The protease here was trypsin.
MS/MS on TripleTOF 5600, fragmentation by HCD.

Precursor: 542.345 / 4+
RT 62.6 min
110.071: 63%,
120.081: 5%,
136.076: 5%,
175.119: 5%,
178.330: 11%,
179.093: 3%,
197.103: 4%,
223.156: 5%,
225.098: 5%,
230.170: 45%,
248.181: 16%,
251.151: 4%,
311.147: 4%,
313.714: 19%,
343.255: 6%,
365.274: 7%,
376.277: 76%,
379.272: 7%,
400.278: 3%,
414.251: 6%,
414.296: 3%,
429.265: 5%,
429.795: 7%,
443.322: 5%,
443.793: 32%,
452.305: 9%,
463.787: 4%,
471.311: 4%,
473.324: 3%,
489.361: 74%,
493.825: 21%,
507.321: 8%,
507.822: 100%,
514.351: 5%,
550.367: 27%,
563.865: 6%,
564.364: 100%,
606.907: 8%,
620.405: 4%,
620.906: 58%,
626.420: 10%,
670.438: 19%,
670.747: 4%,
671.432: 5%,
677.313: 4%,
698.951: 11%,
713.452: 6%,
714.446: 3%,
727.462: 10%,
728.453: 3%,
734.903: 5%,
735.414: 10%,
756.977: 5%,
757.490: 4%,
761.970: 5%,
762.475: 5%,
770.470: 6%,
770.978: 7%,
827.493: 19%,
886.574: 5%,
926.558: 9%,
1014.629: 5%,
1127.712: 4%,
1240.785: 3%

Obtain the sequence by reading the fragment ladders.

A precursor at m/z 542.345 with charge 4+ means a neutral mass of 2165.351 Da.

y fragments, read from the C-terminus, starting with one water and one proton (19.018):
y1 376.277: +357.259 = K(+229.16)
y2 489.361: +113.084 = L/I
y3 626.420: +137.059 = H
y4 713.452: +87.032 = S
y5 770.470: +57.018 = G
y6 827.493: +57.023 = G
y7 926.558: +99.065 = V
Between the last y ion and the whole peptide (MH+): 1239.80 = residues left unassigned

Reading the b ions from the N-terminus, with a proton (1.007) as the start:
b(n) 886.574: +885.567 = residues left unassigned
b(n) 1014.629: +128.055 = Q
b(n) 1127.712: +113.083 = L/I

b 1127.712 plus y 926.558 differs from the neutral mass plus two protons by 113.10 = L/I

Sequence with mass gaps: {885.567}QLLVGGSHLK(tmt). Leu and Ile weigh the same, so both are written L.

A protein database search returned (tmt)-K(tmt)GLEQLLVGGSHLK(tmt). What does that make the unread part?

885.567 Da is (tmt)-K(tmt)GLE, whose residues add up to 885.569.
Whole peptide: calculated 2165.350 Da, measured 2165.351.

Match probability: 99%
Explained peaks:
376.277: y1
489.361: y2
626.420: y3
313.714: y3²⁺
713.452: y4
770.470: y5
827.493: y6
414.251: y6²⁺
926.558: y7
463.787: y7²⁺
761.970: y12²⁺
379.272: b3²⁺
886.574: b4
443.793: b4²⁺
1014.629: b5
507.822: b5²⁺
1127.712: b6
564.364: b6²⁺
620.906: b7²⁺
670.438: b8²⁺
698.951: b9²⁺
727.462: b10²⁺
770.978: b11²⁺
197.103: int SH-CO
223.156: int HL-CO
225.098: int SH
251.151: int HL
110.071: Imm-H
230.170: intact tag
762.475: y12²⁺ iso1